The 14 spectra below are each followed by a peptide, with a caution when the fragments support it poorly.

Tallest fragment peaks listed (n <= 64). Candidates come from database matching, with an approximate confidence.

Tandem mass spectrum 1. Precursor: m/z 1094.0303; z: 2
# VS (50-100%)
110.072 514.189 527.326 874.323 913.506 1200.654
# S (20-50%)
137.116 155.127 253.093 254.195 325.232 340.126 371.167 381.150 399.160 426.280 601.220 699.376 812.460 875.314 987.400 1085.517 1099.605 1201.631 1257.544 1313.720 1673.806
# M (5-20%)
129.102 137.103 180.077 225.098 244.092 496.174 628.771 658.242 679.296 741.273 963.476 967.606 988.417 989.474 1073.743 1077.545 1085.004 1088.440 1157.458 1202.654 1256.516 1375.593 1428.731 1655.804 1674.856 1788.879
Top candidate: SSSHDSGTDITSVTLGDTTAVK(+8)
Certainty: confident
Precursor error: +1.4 ppm; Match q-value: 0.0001; Measured neutral mass: 2186.046 Da
Fragment matches: {"110.072": "imm. H", "137.116": "y1-H2O", "155.127": "y1", "225.098": "int SH", "244.092": "b3-H2O", "253.093": "int HD", "254.195": "y2", "325.232": "y3", "340.126": "int SHD", "371.167": "a4", "381.150": "b4-H2O", "399.160": "b4", "426.280": "y4", "496.174": "b5-H2O", "514.189": "b5", "527.326": "y5", "601.220": "b6", "628.771": "b13-H2O^2", "658.242": "b7", "679.296": "b14-H2O^2", "699.376": "y7", "741.273": "b8-H2O", "812.460": "y8", "874.323": "b9", "913.506": "y9", "963.476": "y19^2", "987.400": "b10", "1085.517": "precursor-NH3^2", "1088.440": "b11", "1099.605": "y11", "1157.458": "b12-H2O", "1200.654": "y12", "1375.593": "b14", "1788.879": "y18"}

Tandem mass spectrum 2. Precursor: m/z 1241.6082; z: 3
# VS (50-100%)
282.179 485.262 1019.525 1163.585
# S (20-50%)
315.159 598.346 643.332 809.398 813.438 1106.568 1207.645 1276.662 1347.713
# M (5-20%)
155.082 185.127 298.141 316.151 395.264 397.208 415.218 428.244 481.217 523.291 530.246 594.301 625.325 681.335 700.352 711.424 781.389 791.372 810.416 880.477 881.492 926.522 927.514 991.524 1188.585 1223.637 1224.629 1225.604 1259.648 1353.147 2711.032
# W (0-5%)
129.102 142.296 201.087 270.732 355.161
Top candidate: LSQQHSQPLPTGPGLEGFEEDGAALGPEAGEEVLPR(+10)
Certainty: fairly confident
Precursor error: -1.9 ppm; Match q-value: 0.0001; Measured neutral mass: 3721.803 Da
Fragment matches: {"155.082": "int GP", "185.127": "y1", "201.087": "int EA", "282.179": "y2", "298.141": "int PEA", "355.161": "int GPEA", "395.264": "y3", "397.208": "int PGLE", "481.217": "int SQQH", "523.291": "int PTGPGL", "594.301": "b5", "681.335": "b6", "791.372": "b7-H2O", "809.398": "b7", "880.477": "y8", "991.524": "y9-H2O", "1019.525": "b9", "1106.568": "y10", "1163.585": "y11", "1259.648": "y12-NH3", "1276.662": "y12", "1347.713": "y13"}

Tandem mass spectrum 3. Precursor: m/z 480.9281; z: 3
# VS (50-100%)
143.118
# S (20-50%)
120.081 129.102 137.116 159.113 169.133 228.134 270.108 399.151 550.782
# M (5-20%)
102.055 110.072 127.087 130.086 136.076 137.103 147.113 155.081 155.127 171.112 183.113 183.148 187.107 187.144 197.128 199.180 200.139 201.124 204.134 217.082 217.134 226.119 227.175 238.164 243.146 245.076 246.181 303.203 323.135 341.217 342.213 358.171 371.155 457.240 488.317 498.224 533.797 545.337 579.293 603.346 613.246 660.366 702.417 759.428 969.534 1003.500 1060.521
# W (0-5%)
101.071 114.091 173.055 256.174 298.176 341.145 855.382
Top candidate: (cam)-LGLPGDEVDNKVK
Certainty: tentative
Alternatives: LGLPGD(cam)EVDNKVK (doubtful); LGLPGDE(cam)VDNKVK (doubtful); LGLPGDEVD(cam)NKVK (doubtful)
Measured neutral mass: 1439.762 Da
Fragment matches under the best match: {"102.055": "imm. E", "129.102": "y1-H2O", "130.086": "y1-NH3", "143.118": "a1", "147.113": "y1", "171.112": "b1", "200.139": "a2", "228.134": "b2", "246.181": "y2", "270.108": "int PGD", "341.217": "b3", "342.213": "int NKV", "358.171": "int DNK", "399.151": "int PGDE", "457.240": "int VDNK", "488.317": "y4", "550.782": "y10^2", "603.346": "y5", "613.246": "int PGDEVD", "702.417": "y6", "1003.500": "y9"}

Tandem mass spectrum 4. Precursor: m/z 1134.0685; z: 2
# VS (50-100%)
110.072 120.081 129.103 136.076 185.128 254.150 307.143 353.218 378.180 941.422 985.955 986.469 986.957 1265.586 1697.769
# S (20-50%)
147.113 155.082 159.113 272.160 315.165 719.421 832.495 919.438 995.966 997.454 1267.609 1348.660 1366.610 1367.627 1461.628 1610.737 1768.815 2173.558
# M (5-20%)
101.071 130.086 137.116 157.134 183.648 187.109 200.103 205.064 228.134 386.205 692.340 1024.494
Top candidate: ALSVQASLMTPVQPMLAEAC(cam)K, carrying a sodium ion in place of a proton (+21.982 Da) at an undetermined site
Certainty: tentative
Measured neutral mass: 2266.122 Da
Fragment matches: {"101.071": "imm. Q", "129.103": "y1-H2O", "130.086": "y1-NH3", "147.113": "y1", "157.134": "a2", "185.128": "b2", "254.150": "b3-H2O", "272.160": "b3", "307.143": "y2", "315.165": "int SVQ", "353.218": "b4-H2O", "378.180": "y3", "386.205": "int SVQA", "941.422": "y8", "1265.586": "y11"}

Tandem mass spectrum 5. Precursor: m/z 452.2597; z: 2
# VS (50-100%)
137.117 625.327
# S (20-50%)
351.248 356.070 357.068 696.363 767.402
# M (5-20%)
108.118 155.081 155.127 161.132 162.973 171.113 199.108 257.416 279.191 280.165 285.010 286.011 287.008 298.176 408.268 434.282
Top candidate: K(+8)AAPGAAGSR(+10)
Certainty: fairly confident
Precursor error: -0.5 ppm; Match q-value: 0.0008; Measured neutral mass: 902.505 Da
Fragment matches: {"279.191": "b3", "625.327": "y7", "696.363": "y8", "767.402": "y9"}

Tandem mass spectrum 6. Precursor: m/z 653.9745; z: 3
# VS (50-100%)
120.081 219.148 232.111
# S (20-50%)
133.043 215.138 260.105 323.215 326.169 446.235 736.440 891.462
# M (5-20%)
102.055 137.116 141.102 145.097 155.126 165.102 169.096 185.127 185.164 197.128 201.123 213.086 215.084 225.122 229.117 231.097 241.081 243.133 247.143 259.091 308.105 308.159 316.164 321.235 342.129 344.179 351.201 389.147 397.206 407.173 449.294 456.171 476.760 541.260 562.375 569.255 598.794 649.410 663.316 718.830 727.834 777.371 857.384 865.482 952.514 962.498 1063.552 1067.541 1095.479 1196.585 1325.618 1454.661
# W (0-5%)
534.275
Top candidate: VFC(cam)VEEEDSESSLQK(+8)R(+10)
Certainty: confident
Precursor error: +0.3 ppm; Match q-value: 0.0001; Measured neutral mass: 1958.902 Da
Fragment matches: {"102.055": "imm. E", "120.081": "imm. F", "133.043": "imm. C(cam)", "185.127": "y1", "201.123": "int SL", "219.148": "a2", "229.117": "int VE", "231.097": "int EE-CO", "232.111": "int C(cam)V-CO", "241.081": "int EE-H2O", "247.143": "b2", "259.091": "int EE", "260.105": "int C(cam)V", "308.105": "int FC(cam)", "321.235": "y2", "389.147": "int C(cam)VE", "407.173": "b3", "449.294": "y3", "476.760": "y8^2", "534.275": "y9^2", "562.375": "y4", "598.794": "y10^2", "649.410": "y5", "663.316": "y11^2", "718.830": "y12-H2O^2", "727.834": "y12^2", "736.440": "y6", "777.371": "y13^2", "857.384": "y14^2", "865.482": "y7", "952.514": "y8", "1067.541": "y9", "1196.585": "y10", "1325.618": "y11", "1454.661": "y12"}

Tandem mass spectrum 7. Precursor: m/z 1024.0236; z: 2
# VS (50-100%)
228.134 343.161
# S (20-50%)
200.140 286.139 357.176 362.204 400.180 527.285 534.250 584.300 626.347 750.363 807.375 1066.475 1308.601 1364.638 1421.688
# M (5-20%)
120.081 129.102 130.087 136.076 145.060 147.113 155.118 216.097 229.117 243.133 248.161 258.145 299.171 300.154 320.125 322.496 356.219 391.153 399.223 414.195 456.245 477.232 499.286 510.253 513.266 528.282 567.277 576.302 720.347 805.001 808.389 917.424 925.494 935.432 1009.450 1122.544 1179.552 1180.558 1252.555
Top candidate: NLDLAVLELMQSSVD(cam)NTK
Certainty: leaning
Measured neutral mass: 2046.033 Da
Fragment matches: {"129.102": "y1-H2O", "130.087": "y1-NH3", "147.113": "y1", "200.140": "a2", "216.097": "int QS", "228.134": "b2", "229.117": "int LD", "243.133": "int LE", "248.161": "y2", "300.154": "int DLA", "343.161": "b3", "356.219": "int LEL", "362.204": "y3", "399.223": "int DLAV", "456.245": "b4", "499.286": "a5", "510.253": "b5-NH3", "527.285": "b5", "534.250": "y4", "626.347": "b6", "720.347": "y6", "807.375": "y7", "917.424": "y8-H2O", "935.432": "y8", "1066.475": "y9", "1179.552": "y10", "1180.558": "y10 13C", "1308.601": "y11", "1421.688": "y12"}

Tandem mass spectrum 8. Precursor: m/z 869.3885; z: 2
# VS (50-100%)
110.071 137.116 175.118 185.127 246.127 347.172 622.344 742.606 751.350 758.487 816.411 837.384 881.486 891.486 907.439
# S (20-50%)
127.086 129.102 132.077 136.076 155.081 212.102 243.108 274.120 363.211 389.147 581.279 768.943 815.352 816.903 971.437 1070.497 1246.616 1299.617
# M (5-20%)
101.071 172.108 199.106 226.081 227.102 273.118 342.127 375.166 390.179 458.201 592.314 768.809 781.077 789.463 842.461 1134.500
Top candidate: GPGYTQYGVSM(ox)HC(cam)VR(+10)
Certainty: confident
Precursor error: -0.8 ppm; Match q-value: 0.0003; Measured neutral mass: 1736.762 Da
Fragment matches: {"101.071": "imm. Q", "110.071": "imm. H", "127.086": "a2", "136.076": "imm. Y", "155.081": "b2", "185.127": "y1", "212.102": "b3", "347.172": "a4", "375.166": "b4", "458.201": "b5-H2O", "581.279": "y4", "751.350": "y6-CH4SO", "768.809": "b14-NH3^2", "815.352": "y6", "837.384": "precursor-CH4SO^2", "907.439": "y8-CH4SO", "971.437": "y8", "1070.497": "y9-CH4SO", "1134.500": "y9", "1299.617": "y11-CH4SO"}

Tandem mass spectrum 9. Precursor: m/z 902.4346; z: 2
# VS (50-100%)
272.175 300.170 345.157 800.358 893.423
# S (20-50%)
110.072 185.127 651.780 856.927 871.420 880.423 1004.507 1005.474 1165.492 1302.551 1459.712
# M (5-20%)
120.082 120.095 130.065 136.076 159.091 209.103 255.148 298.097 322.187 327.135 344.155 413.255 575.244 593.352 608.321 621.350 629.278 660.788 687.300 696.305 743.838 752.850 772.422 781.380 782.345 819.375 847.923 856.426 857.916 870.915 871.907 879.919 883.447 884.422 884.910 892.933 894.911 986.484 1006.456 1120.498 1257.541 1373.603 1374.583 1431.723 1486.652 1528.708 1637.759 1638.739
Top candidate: WLLAHC(cam)GR(+10)PQTEC(cam)R(+10)
Certainty: confident
Precursor error: -1.4 ppm; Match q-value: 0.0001; Measured neutral mass: 1802.855 Da
Fragment matches: {"110.072": "imm. H", "159.091": "imm. W", "185.127": "y1", "209.103": "int AH", "272.175": "a2", "298.097": "int HC(cam)", "300.170": "b2", "322.187": "int LAH", "345.157": "y2", "413.255": "b3", "575.244": "y4", "593.352": "a5", "621.350": "b5", "651.780": "y10-H2O^2", "660.788": "y10^2", "687.300": "y11-H2O^2", "696.305": "y11^2", "752.850": "y12^2", "781.380": "b6", "782.345": "y6-H2O", "800.358": "y6", "893.423": "precursor-H2O^2", "1004.507": "b8", "1005.474": "y8-H2O", "1006.456": "y8-NH3", "1373.603": "y11-H2O", "1374.583": "y11-NH3", "1431.723": "a12", "1459.712": "b12"}

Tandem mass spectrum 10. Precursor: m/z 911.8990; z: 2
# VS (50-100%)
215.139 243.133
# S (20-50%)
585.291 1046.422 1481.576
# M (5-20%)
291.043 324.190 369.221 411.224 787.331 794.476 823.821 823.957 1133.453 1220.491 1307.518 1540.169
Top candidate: ELVSSSSSGSDSDSEVDK(+8)
Certainty: fairly confident
Precursor error: -0.5 ppm; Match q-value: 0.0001; Measured neutral mass: 1821.783 Da
Fragment matches: {"215.139": "a2", "243.133": "b2", "324.190": "b3-H2O", "369.221": "y3", "411.224": "b4-H2O", "585.291": "y5", "1046.422": "y10", "1133.453": "y11", "1220.491": "y12", "1307.518": "y13", "1481.576": "y15"}

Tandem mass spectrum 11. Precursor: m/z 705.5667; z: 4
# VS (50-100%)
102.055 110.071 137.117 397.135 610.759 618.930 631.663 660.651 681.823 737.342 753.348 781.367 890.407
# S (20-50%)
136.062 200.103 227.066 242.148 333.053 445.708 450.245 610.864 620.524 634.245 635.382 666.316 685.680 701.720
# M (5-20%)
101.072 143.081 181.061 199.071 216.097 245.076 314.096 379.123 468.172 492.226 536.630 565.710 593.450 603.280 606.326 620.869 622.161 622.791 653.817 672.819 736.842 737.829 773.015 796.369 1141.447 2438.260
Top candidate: EDSTADDSK(+8)DSVAQGTTNVHSSEHAGR(+10)
Certainty: fairly confident
Precursor error: +0.7 ppm; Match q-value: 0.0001; Measured neutral mass: 2818.238 Da
Fragment matches: {"101.072": "imm. Q", "102.055": "a1", "110.071": "imm. H", "200.103": "int AQ", "216.097": "int TN", "227.066": "b2-H2O", "242.148": "y2", "245.076": "b2", "314.096": "b3-H2O", "445.708": "y8^2", "450.245": "y4", "622.791": "y24^4", "666.316": "y6", "672.819": "y13-H2O^2", "681.823": "y13^2", "736.842": "y14-H2O^2", "737.342": "y14-NH3^2", "753.348": "y7", "781.367": "y15^2", "796.369": "y23^3", "890.407": "y8", "1141.447": "b11-H2O"}

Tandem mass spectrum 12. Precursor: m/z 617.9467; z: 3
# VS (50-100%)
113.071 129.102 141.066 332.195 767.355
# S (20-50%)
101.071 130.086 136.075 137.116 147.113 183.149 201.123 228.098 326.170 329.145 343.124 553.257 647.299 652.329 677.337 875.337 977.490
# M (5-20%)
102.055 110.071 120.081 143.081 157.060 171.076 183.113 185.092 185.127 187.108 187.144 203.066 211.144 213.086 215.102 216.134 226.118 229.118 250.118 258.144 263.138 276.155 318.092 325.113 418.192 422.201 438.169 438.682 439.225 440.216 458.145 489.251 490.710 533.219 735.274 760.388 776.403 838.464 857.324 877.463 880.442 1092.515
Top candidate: (+26)-GGSDDSSKDPIDVNYEK
Certainty: fairly confident
Precursor error: +0.7 ppm; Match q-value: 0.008; Measured neutral mass: 1850.818 Da
Fragment matches: {"102.055": "imm. E", "113.071": "a2", "129.102": "y1-H2O", "130.086": "y1-NH3", "136.075": "imm. Y", "141.066": "b2", "147.113": "y1", "183.149": "int PI-CO", "185.092": "int DP-CO", "187.108": "int DV-CO", "201.123": "int ID-CO", "203.066": "int SD", "211.144": "int PI", "213.086": "int DP", "215.102": "int DV", "216.134": "int SK", "228.098": "b3", "229.118": "int ID", "258.144": "y2-H2O", "276.155": "y2", "318.092": "int SDD", "325.113": "b4-H2O", "326.170": "int DPI", "329.145": "int DVN", "343.124": "b4", "418.192": "int DSSK", "438.169": "b9^2", "458.145": "b5", "489.251": "y8^2", "553.257": "y4", "652.329": "y5", "767.355": "y6", "857.324": "b9-H2O", "875.337": "b9", "880.442": "y7", "977.490": "y8", "1092.515": "y9"}

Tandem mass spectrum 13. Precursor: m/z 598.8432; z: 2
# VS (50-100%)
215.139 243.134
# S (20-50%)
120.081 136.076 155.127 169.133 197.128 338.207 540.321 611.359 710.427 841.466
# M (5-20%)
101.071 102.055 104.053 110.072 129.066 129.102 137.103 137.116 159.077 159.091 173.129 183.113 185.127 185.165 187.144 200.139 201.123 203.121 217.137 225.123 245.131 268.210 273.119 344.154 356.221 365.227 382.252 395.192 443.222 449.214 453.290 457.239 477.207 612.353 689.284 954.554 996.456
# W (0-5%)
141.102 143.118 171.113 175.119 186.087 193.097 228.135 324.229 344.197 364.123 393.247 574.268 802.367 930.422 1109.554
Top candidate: EILMVASANIK(+8)
Certainty: confident
Precursor error: -0.6 ppm; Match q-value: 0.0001; Measured neutral mass: 1195.672 Da
Fragment matches: {"102.055": "a1", "104.053": "imm. M", "137.116": "y1-H2O", "143.118": "int VA-CO", "155.127": "y1", "159.077": "int AS", "171.113": "int VA", "186.087": "int AN", "200.139": "int NI-CO", "215.139": "a2", "217.137": "int LM-CO", "225.123": "b2-H2O", "228.135": "int NI", "243.134": "b2", "245.131": "int LM", "268.210": "y2", "273.119": "int SAN", "338.207": "b3-H2O", "344.154": "int ASAN", "344.197": "int LMV", "356.221": "b3", "365.227": "y3-NH3", "382.252": "y3", "453.290": "y4", "540.321": "y5", "611.359": "y6", "710.427": "y7", "841.466": "y8", "954.554": "y9"}

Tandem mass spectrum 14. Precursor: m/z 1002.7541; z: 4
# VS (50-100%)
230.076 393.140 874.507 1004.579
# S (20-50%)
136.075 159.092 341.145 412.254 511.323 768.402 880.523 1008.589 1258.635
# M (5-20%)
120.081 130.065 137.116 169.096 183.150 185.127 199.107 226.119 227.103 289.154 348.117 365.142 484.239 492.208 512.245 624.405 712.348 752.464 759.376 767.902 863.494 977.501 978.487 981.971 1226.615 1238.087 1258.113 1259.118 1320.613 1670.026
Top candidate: VAYEGSDSEK(+8)GEGAEPLK(+8)VPVWEPQDWQQQLVNIR(+10)
Certainty: fairly confident
Precursor error: -1.0 ppm; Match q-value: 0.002; Measured neutral mass: 4006.987 Da
Fragment matches: {"136.075": "imm. Y", "159.092": "imm. W", "185.127": "y1", "341.145": "int PQD", "412.254": "y3", "511.323": "y4", "624.405": "y5", "752.464": "y6", "767.902": "y12^2", "768.402": "y12^2 13C", "863.494": "y7-NH3", "880.523": "y7", "1008.589": "y8"}

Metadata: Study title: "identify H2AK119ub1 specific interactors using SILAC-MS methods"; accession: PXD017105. The analysed material came from Homo sapiens. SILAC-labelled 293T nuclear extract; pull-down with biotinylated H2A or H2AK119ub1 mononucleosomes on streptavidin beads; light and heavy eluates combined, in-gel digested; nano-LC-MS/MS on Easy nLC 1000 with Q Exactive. Recorded for this sample: strain: HEK293T; material: nuclear extract pull-down; extract: mononucleosome pull-down, in-gel digest; bait: H2AK119ub1 mononucleosome and unmodified H2A mononucleosome mixed. Peptides were generated by digestion with trypsin. Measured on Q Exactive (HCD).